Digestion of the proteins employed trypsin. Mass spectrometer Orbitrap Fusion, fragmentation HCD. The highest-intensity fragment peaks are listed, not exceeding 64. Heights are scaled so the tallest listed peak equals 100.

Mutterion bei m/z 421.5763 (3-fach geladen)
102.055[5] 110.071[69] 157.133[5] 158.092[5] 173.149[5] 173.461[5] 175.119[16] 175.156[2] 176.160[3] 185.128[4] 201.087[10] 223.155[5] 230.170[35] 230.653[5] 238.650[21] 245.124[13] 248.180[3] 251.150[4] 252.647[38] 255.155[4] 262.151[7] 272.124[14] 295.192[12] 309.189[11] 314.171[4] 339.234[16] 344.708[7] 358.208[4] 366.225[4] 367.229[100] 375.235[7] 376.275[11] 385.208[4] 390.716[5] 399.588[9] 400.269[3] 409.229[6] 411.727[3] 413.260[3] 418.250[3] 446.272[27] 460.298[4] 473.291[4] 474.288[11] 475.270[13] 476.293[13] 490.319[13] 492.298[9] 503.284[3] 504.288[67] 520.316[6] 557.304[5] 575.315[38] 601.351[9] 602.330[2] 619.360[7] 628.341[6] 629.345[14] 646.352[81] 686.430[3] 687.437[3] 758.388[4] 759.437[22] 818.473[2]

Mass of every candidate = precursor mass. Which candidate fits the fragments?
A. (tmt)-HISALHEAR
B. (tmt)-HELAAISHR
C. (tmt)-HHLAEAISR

Final answer: C, (tmt)-HHLAEAISR. Ion matches (b and y): 2 for A, 2 for B and 13 for C.

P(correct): 99%
Fragment ions:
367.229 b1
646.352 y6
110.071 imm H
504.288 b2
575.315 y5
252.647 b2^2
230.170 intact tag
446.272 y4
759.437 y7
339.234 a1
175.119 y1
272.124 internal AEA
476.293 a2
245.124 y2-NH3
309.189 b3^2
201.087 internal AE
262.151 y2
344.708 b4^2
375.235 y3
409.229 b5^2
628.341 y6-H2O
557.304 y5-H2O
157.133 internal LA-CO
223.155 internal HL-CO
158.092 y1-NH3
102.055 imm E
185.128 internal LA
385.208 internal LAEA
251.150 internal HL
358.208 y3-NH3
314.171 internal LAE